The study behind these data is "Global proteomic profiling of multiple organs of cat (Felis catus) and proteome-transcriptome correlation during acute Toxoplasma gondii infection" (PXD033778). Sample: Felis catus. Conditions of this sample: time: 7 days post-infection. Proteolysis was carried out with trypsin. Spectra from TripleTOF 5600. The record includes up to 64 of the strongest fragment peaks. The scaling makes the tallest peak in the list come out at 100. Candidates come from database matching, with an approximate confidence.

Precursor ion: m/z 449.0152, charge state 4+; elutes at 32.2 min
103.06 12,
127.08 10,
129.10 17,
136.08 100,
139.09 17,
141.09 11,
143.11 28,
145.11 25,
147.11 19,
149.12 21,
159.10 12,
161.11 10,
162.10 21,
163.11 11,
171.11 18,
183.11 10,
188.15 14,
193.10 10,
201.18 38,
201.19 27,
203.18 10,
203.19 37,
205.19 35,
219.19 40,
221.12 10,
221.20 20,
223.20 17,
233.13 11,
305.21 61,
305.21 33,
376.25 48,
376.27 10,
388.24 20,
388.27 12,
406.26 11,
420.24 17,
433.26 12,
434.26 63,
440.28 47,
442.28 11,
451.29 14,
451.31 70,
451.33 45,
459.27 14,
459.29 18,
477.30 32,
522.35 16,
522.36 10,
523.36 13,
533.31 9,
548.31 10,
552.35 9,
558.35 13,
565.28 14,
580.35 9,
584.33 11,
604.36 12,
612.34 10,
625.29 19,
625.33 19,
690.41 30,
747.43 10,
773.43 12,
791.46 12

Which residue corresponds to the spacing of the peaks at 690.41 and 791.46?
The peaks are 101.05 apart, matching threonine (T) with residue mass 101.05.

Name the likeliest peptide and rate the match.
[iTRAQ8plex]-ATVNTFGYIAK[iTRAQ8plex], 99%

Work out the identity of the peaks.
imm(Y) (136.08), whole tag (305.21), b1 (376.25), y1 (451.31), b2-H2O (459.29), b2 (477.30), y2 (522.36), b3-H2O (558.35), b4 (690.41), b5 (791.46)